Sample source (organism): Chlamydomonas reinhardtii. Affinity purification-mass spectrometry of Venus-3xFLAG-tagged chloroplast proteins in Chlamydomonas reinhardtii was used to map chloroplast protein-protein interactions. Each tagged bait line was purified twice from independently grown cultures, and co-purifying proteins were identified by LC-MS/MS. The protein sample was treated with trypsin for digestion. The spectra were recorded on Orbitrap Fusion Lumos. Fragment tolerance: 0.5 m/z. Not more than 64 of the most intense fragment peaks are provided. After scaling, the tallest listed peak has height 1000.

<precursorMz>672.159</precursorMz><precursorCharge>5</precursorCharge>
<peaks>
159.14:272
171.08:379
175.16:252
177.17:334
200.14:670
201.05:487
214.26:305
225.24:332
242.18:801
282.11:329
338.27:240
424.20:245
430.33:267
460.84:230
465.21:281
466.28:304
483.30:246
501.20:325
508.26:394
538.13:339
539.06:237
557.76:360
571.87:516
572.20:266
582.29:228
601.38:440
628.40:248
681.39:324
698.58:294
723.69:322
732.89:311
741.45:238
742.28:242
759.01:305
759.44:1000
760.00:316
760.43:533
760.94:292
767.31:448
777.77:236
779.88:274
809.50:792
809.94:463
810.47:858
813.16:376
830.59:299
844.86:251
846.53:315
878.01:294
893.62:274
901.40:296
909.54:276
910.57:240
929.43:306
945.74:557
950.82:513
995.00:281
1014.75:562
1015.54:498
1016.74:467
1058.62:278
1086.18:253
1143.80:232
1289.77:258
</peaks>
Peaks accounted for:
175.16	y1 +R
501.20	y4 +PTK
1014.75	y9
571.87	y10^2 +K
1289.77	y11 +F
809.50	y15^2
844.86	y16^2 +A
909.54	y17^2 +E
995.00	y19^2 +VA
810.47	y23^3
242.18	b2 +QL
759.44	b6
929.43	b8 +VA
483.30	y4-18
338.27	b3-17
466.28	b4-18
582.29	b5-17
741.45	b6-18
742.28	b6-17
214.26	a2
Peptide call: QLLEDC[Carbamidomethyl]VAQIQAVAEATGAVFKGPVM[Oxidation]LPTKR (prob. 99%)
PTMs: carbamidomethylation on C6 and oxidation on M26
Monoisotopic mass: 3355.7632 Da
Bond coverage: 12 of 30
Protein match: Small ribosomal subunit protein uS10 domain-containing protein (CHLRE_03g195650v5, A8IWQ1)
Organism: Chlamydomonas reinhardtii
Measured neutral mass: 3355.759 Da
Order taken from the database: Q1-L2, L3-C6, V7-A8, Q9-A12, V13-A14, T17-V20, G23-L27, P28-K30